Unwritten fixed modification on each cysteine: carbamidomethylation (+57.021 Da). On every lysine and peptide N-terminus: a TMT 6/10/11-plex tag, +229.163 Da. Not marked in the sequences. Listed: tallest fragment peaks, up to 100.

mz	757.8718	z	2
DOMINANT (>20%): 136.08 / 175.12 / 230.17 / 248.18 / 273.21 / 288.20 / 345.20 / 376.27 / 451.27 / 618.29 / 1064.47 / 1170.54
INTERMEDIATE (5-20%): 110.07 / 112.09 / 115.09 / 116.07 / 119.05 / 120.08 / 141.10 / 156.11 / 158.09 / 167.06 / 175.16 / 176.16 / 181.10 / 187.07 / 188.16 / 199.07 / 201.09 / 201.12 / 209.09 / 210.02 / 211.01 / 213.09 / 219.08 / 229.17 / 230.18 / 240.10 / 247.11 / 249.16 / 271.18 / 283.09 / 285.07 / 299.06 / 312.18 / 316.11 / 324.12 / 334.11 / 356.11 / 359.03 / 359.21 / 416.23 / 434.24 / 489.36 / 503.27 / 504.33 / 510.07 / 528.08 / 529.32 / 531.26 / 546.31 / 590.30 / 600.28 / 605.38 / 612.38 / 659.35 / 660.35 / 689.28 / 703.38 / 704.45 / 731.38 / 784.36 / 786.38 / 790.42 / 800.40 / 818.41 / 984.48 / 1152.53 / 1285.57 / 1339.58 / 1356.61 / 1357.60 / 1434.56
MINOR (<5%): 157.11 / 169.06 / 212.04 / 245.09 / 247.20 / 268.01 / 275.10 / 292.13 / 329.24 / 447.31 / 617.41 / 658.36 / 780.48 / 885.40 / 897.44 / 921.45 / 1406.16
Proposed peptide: N(deam)GESLSMDYIR (secure, 99%)
Molecular formula: C61[13C]4H104N15[15N]O23S
Calculated mass: 1513.7285 Da
Share of listed intensity explained: 55%
Bonds covered: 8 of 10
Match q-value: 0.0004
Source protein: Intermembrane lipid transfer protein VPS13A (VPS13A, Q96RL7)
Observed mass: 1513.729 Da
Order not shown by the fragments: G2-E3, M7-D8
Fragment assignments: [(136.08, "imm Y"), (230.17, "whole tag"), (345.20, "b1"), (175.12, "y1"), (451.27, "y3"), (618.29, "b4"), (1170.54, "y10"), (1064.47, "b8"), (288.20, "y2"), (158.09, "y1-NH3"), (271.18, "y2-NH3"), (731.38, "b5"), (818.41, "b6"), (187.07, "internal GE"), (984.48, "y8"), (334.11, "internal SMD"), (800.40, "b6-H2O"), (531.26, "b3"), (112.09, "imm R-NH3"), (219.08, "internal SM"), (600.28, "b4-H2O"), (201.12, "internal SL"), (434.24, "y3-NH3"), (503.27, "a3"), (1152.53, "y10-H2O"), (784.36, "y6"), (790.42, "a6"), (590.30, "a4"), (703.38, "a5"), (169.06, "internal GE-H2O"), (157.11, "y1-H2O"), (897.44, "y7")]

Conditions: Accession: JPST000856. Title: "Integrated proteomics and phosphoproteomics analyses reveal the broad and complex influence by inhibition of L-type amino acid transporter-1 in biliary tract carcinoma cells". Origin (species): Homo sapiens. Experimental condition: strain: KKU-213; material: biliary tract cancer cells; extract: whole proteome. Protease for the digest: trypsin. Mass spectrometer: Q Exactive.